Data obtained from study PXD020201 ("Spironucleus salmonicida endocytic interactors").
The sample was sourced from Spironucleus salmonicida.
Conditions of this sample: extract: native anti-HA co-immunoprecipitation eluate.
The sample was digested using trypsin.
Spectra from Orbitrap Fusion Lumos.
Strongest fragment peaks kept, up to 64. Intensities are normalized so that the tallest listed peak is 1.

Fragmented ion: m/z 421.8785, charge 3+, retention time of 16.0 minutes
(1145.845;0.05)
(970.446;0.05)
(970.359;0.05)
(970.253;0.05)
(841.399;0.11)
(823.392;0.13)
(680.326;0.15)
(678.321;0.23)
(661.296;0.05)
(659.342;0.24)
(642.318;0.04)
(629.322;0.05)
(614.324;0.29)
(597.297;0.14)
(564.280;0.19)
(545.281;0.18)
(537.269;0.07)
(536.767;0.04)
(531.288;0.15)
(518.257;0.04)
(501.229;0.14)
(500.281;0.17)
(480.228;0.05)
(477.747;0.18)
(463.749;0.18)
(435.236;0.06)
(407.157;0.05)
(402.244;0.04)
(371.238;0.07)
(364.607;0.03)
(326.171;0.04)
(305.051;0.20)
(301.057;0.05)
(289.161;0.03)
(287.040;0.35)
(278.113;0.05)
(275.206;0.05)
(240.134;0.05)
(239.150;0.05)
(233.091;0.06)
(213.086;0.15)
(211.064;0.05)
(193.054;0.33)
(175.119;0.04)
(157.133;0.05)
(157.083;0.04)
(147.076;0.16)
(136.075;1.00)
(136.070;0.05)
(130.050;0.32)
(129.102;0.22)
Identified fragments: {"147.076": "y1 +Q", "501.229": "b4", "629.322": "b5 +K", "841.399": "b7 +PD", "477.747": "b8^2+ +L", "130.050": "y1-NH3", "239.150": "b2-H2O", "240.134": "b2-NH3", "823.392": "b7-H2O", "326.171": "int PDL", "136.075": "Imm-Y"}
Best candidate: KQEDKPDLYQ
Match confidence: 99%
PTMs: none
Formula: C55H86N14O20
Monoisotopic mass: 1262.6143 Da
Precursor mass error: -0.5 ppm
Backbone bonds with an ion: 5 of 9
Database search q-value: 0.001
Protein: 26S proteasome ATPase subunit S4 (SS50377_12551, V6LRU3)
Protein positions: 421-430
Species: Spironucleus salmonicida
Precursor neutral mass: 1262.614 Da
Order taken from the database: K1-D4, P6-D7